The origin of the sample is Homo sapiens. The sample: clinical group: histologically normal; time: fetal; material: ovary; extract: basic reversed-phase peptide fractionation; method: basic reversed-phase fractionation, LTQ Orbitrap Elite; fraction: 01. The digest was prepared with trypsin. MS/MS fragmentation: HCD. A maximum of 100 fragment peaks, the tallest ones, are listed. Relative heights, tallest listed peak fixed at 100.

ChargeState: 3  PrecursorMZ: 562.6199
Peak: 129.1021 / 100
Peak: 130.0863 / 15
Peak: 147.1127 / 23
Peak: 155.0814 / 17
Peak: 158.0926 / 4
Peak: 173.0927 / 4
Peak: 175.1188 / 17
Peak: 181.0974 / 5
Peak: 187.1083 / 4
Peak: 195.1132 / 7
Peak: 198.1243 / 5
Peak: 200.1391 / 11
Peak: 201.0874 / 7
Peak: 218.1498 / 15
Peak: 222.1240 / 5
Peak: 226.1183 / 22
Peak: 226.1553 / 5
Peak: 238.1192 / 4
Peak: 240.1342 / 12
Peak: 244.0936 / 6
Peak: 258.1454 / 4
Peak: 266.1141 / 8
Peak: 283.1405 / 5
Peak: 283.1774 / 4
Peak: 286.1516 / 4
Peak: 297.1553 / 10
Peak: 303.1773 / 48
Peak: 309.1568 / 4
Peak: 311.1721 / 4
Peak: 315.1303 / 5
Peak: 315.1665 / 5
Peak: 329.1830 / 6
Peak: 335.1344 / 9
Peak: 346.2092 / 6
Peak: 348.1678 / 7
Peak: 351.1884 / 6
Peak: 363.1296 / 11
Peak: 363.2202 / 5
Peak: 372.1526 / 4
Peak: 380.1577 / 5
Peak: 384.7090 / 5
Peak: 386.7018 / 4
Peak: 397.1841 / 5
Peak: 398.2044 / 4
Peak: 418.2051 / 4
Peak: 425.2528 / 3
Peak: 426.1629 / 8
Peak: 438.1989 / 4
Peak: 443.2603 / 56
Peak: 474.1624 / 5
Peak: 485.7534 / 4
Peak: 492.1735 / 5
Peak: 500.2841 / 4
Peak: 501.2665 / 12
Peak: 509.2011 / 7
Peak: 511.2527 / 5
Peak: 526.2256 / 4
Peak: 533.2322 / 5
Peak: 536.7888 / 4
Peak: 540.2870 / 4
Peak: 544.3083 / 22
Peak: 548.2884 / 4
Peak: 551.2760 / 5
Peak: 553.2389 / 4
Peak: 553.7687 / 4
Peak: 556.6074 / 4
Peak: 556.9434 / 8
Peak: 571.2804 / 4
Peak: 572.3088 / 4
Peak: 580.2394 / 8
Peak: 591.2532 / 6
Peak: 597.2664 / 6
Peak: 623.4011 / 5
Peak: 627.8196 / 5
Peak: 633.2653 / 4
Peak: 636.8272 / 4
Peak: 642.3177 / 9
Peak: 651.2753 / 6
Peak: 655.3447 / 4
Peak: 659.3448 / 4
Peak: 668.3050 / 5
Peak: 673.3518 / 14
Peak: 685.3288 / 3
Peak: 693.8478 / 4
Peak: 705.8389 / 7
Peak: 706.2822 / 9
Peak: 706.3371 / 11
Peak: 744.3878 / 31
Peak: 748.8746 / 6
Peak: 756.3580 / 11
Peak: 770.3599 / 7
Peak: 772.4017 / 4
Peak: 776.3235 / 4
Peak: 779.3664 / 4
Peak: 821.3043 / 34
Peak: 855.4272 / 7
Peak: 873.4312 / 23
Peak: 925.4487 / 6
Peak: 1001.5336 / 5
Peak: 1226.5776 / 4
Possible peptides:
- [+43.0058]-KQNEAAKEAETPQAK (almost certain)
PTMs: carbamylation on the N-terminus | Formula: C69H116N22O27 | Mass error: -0.1 ppm | Matched intensity: 49% | Protein match: Nucleolar and coiled-body phosphoprotein 1 (NOLC1, Q14978) | Protein positions: 587-601 | Taxon: Homo sapiens | Measured neutral mass: 1684.838 Da | Order not shown by the fragments: K1-Q2
Matched peaks: 147.11: y_1, 218.15: y_2, 346.21: y_3, 443.26: y_4, 544.31: y_5, 673.35: y_6, 744.39: y_7, 873.43: y_8, 1001.53: y_9, 501.27: y_9^2, 536.79: y_10^2, 572.31: y_11^2, 636.83: y_12^2, 693.85: y_13^2, 685.33: b_6, 129.10: y_1-18, 130.09: y_1-17, 200.14: y_2-18, 329.18: y_3-17, 425.25: y_4-18, 655.34: y_6-18, 855.43: y_8-18, 627.82: y_12-18^2, 748.87: y_14-18^2, 283.14: b_2-17, 397.18: b_3-17, 526.23: b_4-17, 597.27: b_5-17, 668.31: b_6-17, 398.20: b_7-18^2, 925.45: b_8-17, 1226.58: b_11-17, 556.94: p-17^3, 297.16: int(PQA), 315.13: int(NEA), 372.15: int(QNE)